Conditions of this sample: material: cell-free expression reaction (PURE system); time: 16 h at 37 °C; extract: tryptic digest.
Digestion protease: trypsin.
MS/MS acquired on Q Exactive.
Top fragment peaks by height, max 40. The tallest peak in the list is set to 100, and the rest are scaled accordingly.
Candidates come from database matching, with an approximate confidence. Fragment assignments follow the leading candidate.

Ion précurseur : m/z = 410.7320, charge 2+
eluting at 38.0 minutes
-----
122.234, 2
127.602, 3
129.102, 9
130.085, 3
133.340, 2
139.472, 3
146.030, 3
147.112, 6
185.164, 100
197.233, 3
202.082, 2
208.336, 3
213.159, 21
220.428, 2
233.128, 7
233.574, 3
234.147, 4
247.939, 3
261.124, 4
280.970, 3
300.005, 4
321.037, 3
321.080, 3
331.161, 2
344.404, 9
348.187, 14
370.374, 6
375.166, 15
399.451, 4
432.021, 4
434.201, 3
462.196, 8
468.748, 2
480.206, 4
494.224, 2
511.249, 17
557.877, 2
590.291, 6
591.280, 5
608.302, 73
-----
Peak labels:
m/z 147.112: y1
m/z 234.147: y2
m/z 348.187: y3
m/z 511.249: y4
m/z 608.302: y5
m/z 213.159: b2
m/z 129.102: y1-H2O
m/z 130.085: y1-NH3
m/z 331.161: y3-NH3
m/z 494.224: y4-NH3
m/z 590.291: y5-H2O
m/z 591.280: y5-NH3
m/z 185.164: a2
m/z 202.082: int. NS
m/z 233.128: int. PY-CO
m/z 261.124: int. PY
m/z 375.166: int. PYN
m/z 462.196: int. PYNS
Candidates, best first:
1) VLPYNSK	99%
Modified residues: none
Elemental formula: C38H61N9O11
Theoretical neutral mass: 819.4491 Da
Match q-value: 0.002
Protein match: Glycerol-3-phosphate acyltransferase (plsB, P58130)
Neutral mass: 819.449 Da